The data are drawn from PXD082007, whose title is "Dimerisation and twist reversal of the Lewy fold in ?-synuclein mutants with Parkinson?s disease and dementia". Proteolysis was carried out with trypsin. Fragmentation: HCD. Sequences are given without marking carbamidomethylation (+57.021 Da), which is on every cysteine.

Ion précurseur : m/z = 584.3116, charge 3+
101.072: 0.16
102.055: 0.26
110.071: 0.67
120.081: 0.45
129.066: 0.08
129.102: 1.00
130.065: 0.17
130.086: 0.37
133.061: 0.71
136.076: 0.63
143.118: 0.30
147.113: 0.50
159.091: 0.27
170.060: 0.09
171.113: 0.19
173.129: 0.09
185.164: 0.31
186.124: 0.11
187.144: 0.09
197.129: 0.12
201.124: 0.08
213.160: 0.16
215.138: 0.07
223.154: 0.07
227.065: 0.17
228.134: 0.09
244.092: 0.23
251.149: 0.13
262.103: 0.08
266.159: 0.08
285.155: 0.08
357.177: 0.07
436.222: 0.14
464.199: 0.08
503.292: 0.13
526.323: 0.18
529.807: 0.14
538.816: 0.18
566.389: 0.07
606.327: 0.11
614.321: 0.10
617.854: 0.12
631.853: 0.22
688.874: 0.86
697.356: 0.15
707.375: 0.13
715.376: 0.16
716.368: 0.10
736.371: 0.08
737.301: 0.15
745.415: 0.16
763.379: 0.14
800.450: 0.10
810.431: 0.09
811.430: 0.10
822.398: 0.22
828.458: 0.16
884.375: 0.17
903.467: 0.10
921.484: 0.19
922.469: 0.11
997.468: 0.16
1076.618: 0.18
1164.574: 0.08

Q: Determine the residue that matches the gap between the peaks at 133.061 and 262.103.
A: The spacing comes out at 129.042. That corresponds to glutamate (E), residue mass 129.043.

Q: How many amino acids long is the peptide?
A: 15 amino acid residues.

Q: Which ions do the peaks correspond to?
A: y1 +N = 133.061 | y2 +E = 262.103 | b2 +LV = 213.160 | b9^2+ = 503.292 | b10 +A = 1076.618 | b10^2+ = 538.816 | b11^2+ +W = 631.853 | b12^2+ +N = 688.874 | b13^2+ +L = 745.415 | y2-H2O = 244.092 | y3-H2O = 357.177 | b10-H2O^2+ = 529.807 | a2 = 185.164 | imm. E = 102.055 | imm. H = 110.071 | imm. W = 159.091

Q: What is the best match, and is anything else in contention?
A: LVLIRHGESAWNLEN, 99%

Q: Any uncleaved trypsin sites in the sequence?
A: Uncut after R5; total 1.

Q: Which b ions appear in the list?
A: b2, b9, b10, b11, b12 and b13.

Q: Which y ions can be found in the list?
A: y1 and y2.